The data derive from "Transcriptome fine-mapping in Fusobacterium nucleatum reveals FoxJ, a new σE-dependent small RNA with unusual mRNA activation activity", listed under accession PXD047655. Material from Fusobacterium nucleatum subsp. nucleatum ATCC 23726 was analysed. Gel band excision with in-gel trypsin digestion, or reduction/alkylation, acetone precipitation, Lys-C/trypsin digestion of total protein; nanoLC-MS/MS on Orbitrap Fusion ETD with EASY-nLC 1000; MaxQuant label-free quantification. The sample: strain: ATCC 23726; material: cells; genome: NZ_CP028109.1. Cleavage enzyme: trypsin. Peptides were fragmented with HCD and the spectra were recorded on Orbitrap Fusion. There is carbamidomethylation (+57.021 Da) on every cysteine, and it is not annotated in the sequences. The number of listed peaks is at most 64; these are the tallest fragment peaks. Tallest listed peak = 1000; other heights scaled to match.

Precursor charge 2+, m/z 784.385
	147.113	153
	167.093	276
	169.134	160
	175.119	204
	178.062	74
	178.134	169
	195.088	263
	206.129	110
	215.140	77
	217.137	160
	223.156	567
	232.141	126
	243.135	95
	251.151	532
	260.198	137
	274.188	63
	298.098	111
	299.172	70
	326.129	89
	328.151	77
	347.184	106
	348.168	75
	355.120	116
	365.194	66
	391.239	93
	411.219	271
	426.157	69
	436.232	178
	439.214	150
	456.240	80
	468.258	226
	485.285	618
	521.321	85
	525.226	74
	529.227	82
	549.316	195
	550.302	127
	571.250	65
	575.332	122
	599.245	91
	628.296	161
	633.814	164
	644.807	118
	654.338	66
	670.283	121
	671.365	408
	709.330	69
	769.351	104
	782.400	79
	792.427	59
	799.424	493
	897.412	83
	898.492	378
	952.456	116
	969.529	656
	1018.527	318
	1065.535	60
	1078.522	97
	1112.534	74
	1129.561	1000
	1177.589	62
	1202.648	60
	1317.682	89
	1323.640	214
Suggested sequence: LMGHCAVQWPNVR
Confidence: secure
Chemical formula: C68H106N22O17S2
Intensity explained: 58%
Backbone bonds with an ion: 10 of 12
Protein: Glutaconate CoA-transferase subunit B (gctB, D5RC24)
Residues: 75-87
Species: Fusobacterium nucleatum
Observed mass: 1566.755 Da
Order not fixed by the main ion series: L1-M2, P10-N11
Fragment matches:
int(GH-CO): 167.093
y1: 175.119
int(GH): 195.088
a2: 217.137
y2: 274.188
int(HC): 298.098
int(AVQ): 299.172
int(MGH): 326.129
int(GHC): 355.120
a4: 411.219
int(GHCA): 426.157
b4: 439.214
y4-NH3: 468.258
y4: 485.285
a5: 571.250
b5: 599.245
y10^2+: 633.814
y5-NH3: 654.338
b6: 670.283
y5: 671.365
b7: 769.351
y6-NH3: 782.400
y6: 799.424
b8: 897.412
y7: 898.492
y8: 969.529
y9-NH3: 1112.534
y9: 1129.561
y11: 1323.640